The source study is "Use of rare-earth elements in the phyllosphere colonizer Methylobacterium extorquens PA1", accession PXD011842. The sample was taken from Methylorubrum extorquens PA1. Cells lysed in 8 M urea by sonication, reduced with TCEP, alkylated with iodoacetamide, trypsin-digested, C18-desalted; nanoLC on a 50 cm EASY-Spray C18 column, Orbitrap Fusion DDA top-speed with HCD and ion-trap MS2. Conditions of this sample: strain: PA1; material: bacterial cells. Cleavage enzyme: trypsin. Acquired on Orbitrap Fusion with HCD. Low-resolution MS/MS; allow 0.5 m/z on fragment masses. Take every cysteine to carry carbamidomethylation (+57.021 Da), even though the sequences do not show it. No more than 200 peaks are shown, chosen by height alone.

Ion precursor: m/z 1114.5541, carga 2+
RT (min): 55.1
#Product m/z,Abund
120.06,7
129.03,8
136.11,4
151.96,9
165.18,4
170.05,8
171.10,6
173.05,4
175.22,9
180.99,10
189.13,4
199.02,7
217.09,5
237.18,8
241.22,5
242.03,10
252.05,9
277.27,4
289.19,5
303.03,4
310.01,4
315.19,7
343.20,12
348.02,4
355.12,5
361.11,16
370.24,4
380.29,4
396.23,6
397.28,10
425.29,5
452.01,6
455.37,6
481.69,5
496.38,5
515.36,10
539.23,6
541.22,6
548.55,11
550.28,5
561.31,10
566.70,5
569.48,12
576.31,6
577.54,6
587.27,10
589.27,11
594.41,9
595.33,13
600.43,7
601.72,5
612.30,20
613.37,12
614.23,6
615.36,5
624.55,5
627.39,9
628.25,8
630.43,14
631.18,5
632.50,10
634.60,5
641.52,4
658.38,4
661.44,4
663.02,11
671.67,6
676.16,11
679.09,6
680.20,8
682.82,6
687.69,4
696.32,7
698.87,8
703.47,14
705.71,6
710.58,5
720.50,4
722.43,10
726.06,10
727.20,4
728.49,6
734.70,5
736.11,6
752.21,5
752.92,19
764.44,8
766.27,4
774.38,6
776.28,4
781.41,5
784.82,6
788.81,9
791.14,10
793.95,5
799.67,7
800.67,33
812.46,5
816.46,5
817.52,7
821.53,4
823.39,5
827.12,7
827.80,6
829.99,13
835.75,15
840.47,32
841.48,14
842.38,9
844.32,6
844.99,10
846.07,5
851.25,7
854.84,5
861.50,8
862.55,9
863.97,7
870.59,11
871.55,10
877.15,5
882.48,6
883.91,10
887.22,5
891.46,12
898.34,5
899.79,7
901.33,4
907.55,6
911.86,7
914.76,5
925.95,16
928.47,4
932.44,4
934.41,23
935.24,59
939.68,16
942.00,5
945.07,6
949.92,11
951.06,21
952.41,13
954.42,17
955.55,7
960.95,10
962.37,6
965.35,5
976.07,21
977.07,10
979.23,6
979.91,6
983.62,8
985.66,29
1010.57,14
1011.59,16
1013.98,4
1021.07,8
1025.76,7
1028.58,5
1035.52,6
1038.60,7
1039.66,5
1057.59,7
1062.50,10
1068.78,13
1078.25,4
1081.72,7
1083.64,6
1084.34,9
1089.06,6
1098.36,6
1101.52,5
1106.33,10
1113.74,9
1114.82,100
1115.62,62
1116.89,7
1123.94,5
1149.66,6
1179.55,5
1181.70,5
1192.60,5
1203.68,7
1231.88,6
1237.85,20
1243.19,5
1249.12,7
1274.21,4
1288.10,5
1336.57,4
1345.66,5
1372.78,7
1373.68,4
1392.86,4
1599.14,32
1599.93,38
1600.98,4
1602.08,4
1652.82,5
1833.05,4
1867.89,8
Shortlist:
- STATPTAPEGAYAAVHAASLADR, secure, 99%
Modified residues: none
Elemental formula: C95H150N28O34
Share of listed intensity explained: 15%
Bonds covered: 12 of 22
Organism: Methylorubrum extorquens
Neutral mass: 2227.094 Da
Order not shown by the fragments: S1-T2, A3-A7, P8-E9, A11-Y12, S19-D22
Peak assignments:
  175.22 y1 +R
  561.31 y5
  632.50 y6 +A
  703.47 y7 +A
  840.47 y8 +H
  939.68 y9 +V
  1010.57 y10 +A
  1081.72 y11 +A
  658.38 y13^2 +AY
  1372.78 y14 +G
  1599.14 y16 +PE
  189.13 b2 +ST
  630.43 b7
  823.39 y8-NH3
  976.07 y20-H2O^2
  242.03 b3-H2O
  612.30 b7-H2O
  343.20 b4-H2O or y3-H2O
  361.11 y3 or b4
  136.11 Imm-Y
  841.48 y8 iso1
  1373.68 y14 iso1